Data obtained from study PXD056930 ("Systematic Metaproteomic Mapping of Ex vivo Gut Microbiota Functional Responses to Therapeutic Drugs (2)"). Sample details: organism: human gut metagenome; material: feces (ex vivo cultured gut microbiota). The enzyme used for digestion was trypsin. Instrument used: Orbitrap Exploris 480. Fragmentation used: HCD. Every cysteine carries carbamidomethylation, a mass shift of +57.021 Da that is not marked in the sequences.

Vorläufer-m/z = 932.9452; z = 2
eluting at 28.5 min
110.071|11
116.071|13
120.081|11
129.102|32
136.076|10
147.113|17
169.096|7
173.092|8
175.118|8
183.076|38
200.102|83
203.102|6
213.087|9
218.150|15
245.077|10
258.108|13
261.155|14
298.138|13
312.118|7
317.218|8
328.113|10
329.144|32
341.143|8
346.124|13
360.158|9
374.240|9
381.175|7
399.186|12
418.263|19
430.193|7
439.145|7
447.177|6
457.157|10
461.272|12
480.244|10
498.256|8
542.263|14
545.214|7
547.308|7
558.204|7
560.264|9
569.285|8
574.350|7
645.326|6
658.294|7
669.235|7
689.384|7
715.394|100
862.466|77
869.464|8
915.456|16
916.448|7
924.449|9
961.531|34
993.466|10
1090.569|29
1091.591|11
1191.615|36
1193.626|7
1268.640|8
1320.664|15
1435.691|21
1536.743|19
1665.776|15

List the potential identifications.
AQETDETEVFPAETVAK
Reliability: very strong
Runners-up: -

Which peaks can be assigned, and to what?
120.081  F immonium
129.102  y1-H2O
147.113  y1
169.096  internal PA
183.076  b2-NH3
200.102  b2
218.150  y2
245.077  internal DE
258.108  internal QE
298.138  internal PAE
312.118  b3-NH3
317.218  y3
328.113  internal ETD-H2O
329.144  b3
346.124  internal ETD
399.186  internal PAET
418.263  y4
430.193  b4
498.256  internal PAETV
545.214  b5
547.308  y5
715.394  y7
862.466  y8
961.531  y9
1090.569  y10
1191.615  y11
1320.664  y12
1435.691  y13
1536.743  y14
1665.776  y15

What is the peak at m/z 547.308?
m/z 547.308 is due to y5, that is, the last 5 residues (ETVAK), charge 1+.

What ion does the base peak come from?
m/z 715.394 is identified as y7, representing the last 7 residues (PAETVAK), charge 1+.

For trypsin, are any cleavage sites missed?
No, none.